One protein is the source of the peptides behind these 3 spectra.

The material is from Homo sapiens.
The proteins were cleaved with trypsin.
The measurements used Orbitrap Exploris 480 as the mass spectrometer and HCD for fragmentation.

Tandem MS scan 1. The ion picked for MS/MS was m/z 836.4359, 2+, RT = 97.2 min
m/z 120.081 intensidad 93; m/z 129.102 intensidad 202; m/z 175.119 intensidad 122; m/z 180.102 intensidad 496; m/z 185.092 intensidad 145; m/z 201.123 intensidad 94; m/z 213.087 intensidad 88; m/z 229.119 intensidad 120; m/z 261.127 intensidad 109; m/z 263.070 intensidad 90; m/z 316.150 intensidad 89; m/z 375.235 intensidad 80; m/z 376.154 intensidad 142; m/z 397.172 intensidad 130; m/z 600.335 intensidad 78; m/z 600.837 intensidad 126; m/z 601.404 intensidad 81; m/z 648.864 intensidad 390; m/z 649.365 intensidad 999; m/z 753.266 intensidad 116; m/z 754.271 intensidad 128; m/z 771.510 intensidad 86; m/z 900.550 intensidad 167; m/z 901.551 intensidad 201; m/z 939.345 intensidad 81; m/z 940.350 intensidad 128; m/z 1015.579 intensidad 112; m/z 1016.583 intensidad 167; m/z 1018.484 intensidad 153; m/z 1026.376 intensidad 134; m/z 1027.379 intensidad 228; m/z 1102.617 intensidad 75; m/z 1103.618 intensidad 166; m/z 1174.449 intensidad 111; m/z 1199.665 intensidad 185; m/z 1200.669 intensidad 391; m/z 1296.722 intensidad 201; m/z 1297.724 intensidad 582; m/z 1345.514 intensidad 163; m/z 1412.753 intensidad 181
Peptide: LM(ox)DPPSN(deam)EAVLLSIR - very strong
Peak labels: 175.119 = y(1); 375.235 = y(3); 601.404 = y(5); 771.510 = y(7); 900.550 = y(8); 1015.579 = y(9); 1102.617 = y(10); 1199.665 = y(11); 600.335 = y(11)++; 1296.722 = y(12); 648.864 = y(12)++; 261.127 = b(2); 376.154 = b(3); 397.172 = int. DPPS

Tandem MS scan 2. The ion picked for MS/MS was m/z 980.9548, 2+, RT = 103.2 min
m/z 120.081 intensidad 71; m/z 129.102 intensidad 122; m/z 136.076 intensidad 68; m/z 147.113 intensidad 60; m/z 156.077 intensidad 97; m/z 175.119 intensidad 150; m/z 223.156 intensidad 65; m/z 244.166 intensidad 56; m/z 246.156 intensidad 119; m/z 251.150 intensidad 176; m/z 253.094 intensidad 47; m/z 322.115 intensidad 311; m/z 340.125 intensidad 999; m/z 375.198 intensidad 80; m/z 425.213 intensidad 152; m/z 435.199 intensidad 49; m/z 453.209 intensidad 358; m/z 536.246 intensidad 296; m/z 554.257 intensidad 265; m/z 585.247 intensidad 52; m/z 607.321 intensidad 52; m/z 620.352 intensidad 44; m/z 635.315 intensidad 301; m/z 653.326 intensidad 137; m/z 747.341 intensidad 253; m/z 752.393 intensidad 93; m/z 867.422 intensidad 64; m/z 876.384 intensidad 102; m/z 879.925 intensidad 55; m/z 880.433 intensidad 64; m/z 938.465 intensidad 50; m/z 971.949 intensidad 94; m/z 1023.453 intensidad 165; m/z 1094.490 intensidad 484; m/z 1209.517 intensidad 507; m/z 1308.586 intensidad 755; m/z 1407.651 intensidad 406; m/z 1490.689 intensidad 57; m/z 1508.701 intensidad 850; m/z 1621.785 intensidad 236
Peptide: SDHLTVVN(deam)AFEGWEEAR - very strong
Peak labels: 175.119 = y(1); 246.156 = y(2); 375.198 = y(3); 747.341 = y(6); 876.384 = y(7); 1023.453 = y(8); 1094.490 = y(9); 1209.517 = y(10); 1308.586 = y(11); 1407.651 = y(12); 1508.701 = y(13); 1621.785 = y(14); 879.925 = y(15)++; 340.125 = b(3); 453.209 = b(4); 554.257 = b(5); 653.326 = b(6); 752.393 = b(7); 867.422 = b(8); 938.465 = b(9); 1490.689 = y(13)-H2O; 322.115 = b(3)-H2O; 435.199 = b(4)-H2O; 536.246 = b(5)-H2O; 635.315 = b(6)-H2O; 425.213 = a(4); 971.949 = prec-H2O++; 223.156 = int. HL-CO; 251.150 = int. HL; 253.094 = int. DH; 120.081 = imm(F); 880.433 = y(15)++ isotope

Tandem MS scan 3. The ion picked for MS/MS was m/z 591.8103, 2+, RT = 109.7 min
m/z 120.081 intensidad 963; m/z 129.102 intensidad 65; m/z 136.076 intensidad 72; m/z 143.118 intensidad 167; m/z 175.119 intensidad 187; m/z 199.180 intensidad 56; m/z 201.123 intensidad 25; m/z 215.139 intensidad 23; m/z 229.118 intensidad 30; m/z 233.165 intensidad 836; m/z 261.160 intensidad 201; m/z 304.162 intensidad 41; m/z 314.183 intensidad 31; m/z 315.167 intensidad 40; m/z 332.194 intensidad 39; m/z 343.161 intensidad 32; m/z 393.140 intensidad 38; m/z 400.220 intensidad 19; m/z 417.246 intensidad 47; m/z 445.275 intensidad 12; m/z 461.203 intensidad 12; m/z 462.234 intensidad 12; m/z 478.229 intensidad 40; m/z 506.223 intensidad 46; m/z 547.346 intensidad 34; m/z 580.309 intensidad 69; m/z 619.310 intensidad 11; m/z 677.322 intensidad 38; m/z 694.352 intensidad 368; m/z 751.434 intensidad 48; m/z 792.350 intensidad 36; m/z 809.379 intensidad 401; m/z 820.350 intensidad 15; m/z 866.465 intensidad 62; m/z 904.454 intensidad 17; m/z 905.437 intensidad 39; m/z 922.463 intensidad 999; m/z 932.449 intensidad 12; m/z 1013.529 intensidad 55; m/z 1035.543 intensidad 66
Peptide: FILDNYIER - very strong
Peak labels: 175.119 = y(1); 304.162 = y(2); 417.246 = y(3); 580.309 = y(4); 694.352 = y(5); 809.379 = y(6); 922.463 = y(7); 1035.543 = y(8); 261.160 = b(2); 400.220 = y(3)-NH3; 677.322 = y(5)-NH3; 792.350 = y(6)-NH3; 904.454 = y(7)-H2O; 905.437 = y(7)-NH3; 233.165 = a(2); 201.123 = int. LD-CO; 229.118 = int. LD; 343.161 = int. LDN; 393.140 = int. DNY; 506.223 = int. LDNY; 120.081 = imm(F); 136.076 = imm(Y)

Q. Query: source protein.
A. ATP-dependent DNA/RNA helicase DHX36 (DHX36, Q9H2U1).

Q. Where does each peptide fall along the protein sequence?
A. FILDNYIER (243-251), LMDPPSNEAVLLSIR (658-672), SDHLTVVNAFEGWEEAR (754-770).

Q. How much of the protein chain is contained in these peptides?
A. 4% of the protein: 41 of 1008 residues.